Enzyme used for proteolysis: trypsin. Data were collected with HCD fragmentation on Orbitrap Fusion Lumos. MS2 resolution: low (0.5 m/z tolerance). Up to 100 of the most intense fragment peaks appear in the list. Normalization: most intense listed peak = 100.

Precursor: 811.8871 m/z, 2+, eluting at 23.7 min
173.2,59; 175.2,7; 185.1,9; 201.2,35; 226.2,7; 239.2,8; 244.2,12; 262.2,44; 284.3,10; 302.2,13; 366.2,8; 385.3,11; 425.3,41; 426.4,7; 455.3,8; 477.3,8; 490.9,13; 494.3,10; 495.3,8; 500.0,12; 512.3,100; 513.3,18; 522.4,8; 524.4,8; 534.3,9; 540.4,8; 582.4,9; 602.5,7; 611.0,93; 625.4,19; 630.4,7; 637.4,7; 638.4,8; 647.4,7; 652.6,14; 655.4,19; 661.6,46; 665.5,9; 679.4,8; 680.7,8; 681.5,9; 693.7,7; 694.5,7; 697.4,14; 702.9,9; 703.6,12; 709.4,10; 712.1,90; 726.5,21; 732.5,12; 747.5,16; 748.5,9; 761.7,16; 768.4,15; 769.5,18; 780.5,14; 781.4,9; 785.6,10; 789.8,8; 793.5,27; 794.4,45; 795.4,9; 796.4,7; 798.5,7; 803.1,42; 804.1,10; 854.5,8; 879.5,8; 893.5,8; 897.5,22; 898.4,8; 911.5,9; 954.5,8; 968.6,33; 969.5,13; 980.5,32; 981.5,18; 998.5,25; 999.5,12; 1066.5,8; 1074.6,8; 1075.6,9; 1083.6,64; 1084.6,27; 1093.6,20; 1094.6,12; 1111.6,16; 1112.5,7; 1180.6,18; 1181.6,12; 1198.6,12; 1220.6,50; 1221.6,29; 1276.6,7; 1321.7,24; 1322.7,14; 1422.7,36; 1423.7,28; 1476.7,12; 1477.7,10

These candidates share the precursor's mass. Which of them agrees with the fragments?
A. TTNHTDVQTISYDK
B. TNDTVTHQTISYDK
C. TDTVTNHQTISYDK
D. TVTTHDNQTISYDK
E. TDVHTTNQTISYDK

Candidate D, TVTTHDNQTISYDK.

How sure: confident
What each peak is:
  262.2 y2
  425.3 y3
  512.3 y4
  625.4 y5
  726.5 y6
  854.5 y7
  968.6 y8
  1083.6 y9
  1220.6 y10
  611.0 y10++
  1321.7 y11
  661.6 y11++
  1422.7 y12
  712.1 y12++
  761.7 y13++
  201.2 b2
  302.2 b3
  540.4 b5
  655.4 b6
  769.5 b7
  897.5 b8
  998.5 b9
  500.0 b9++
  1111.6 b10
  1198.6 b11
  1476.7 b13
  494.3 y4-H2O
  709.4 y6-NH3
  1066.5 y9-NH3
  284.3 b3-H2O
  385.3 b4-H2O
  522.4 b5-H2O
  637.4 b6-H2O
  879.5 b8-H2O
  980.5 b9-H2O
  1093.6 b10-H2O
  1180.6 b11-H2O
  173.2 a2
  803.1 prec-H2O++
  426.4 y3 M+1
  513.3 y4 M+1
  898.4 b8 M+1
  969.5 y8 M+1
  981.5 b9-H2O M+1
  999.5 b9 M+1
  1084.6 y9 M+1
  1112.5 b10 M+1
  1221.6 y10 M+1
  1322.7 y11 M+1
  1423.7 y12 M+1
  1477.7 b13 M+1